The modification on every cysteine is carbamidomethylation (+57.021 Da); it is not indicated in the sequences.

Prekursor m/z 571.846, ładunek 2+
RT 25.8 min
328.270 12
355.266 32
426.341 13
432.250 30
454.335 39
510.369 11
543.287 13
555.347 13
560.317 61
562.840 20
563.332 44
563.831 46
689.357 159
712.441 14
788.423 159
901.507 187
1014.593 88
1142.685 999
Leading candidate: KLLVEQVTGR 99%
Chemical formula: C50H91N15O15; Calculated monoisotopic mass: 1141.6819 Da; Bond coverage: 6 of 9; Taxon: Caulobacter vibrioides; Order not fixed by the main ion series: V7-R10
Labelled peaks:
ion	m/z
b3	355.266
a4	426.341
y4	432.250
b4	454.335
y5-NH3	543.287
y5	560.317
p-H2O++	562.840
p-NH3++	563.332
p-NH3++ isotope	563.831
y6	689.357
y7	788.423
y8	901.507
y9	1014.593
p	1142.685

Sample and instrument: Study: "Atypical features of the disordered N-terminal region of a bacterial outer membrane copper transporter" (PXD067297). Sample source (organism): Caulobacter vibrioides NA1000. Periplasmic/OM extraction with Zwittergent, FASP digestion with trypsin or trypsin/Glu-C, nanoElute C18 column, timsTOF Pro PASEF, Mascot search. Protein digestion was performed with trypsin. Spectra were acquired on timsTOF Pro.